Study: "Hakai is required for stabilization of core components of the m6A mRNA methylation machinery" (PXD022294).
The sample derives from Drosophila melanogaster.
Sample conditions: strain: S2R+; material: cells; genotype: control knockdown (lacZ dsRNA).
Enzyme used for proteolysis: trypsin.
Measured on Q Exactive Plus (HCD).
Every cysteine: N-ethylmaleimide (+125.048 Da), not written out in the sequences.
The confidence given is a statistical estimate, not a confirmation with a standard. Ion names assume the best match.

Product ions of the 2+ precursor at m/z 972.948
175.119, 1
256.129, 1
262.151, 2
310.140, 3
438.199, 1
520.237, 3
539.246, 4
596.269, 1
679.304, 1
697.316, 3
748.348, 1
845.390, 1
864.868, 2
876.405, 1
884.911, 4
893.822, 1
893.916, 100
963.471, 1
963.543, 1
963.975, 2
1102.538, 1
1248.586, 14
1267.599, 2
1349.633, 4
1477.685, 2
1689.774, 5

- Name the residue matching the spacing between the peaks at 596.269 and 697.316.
  gap=101.047; residue=threonine (T); residue mass=101.048

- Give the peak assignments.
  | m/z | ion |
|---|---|
| 175.119 | y1 |
| 262.151 | y2 |
| 520.237 | y4 |
| 748.348 | y6 |
| 876.405 | y7 |
| 1248.586 | y10 |
| 1349.633 | y11 |
| 1477.685 | y12 |
| 1689.774 | y14 |
| 845.390 | y14++ |
| 893.916 | y15++ |
| 256.129 | b3 |
| 596.269 | b6 |
| 697.316 | b7 |
| 884.911 | y15-H2O++ |
| 679.304 | b7-H2O |
| 310.140 | internal PPD |
| 438.199 | internal PPDQ |
| 539.246 | internal PPDQT |

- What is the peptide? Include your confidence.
  SAPPDQTPQFQLDEESR 0.99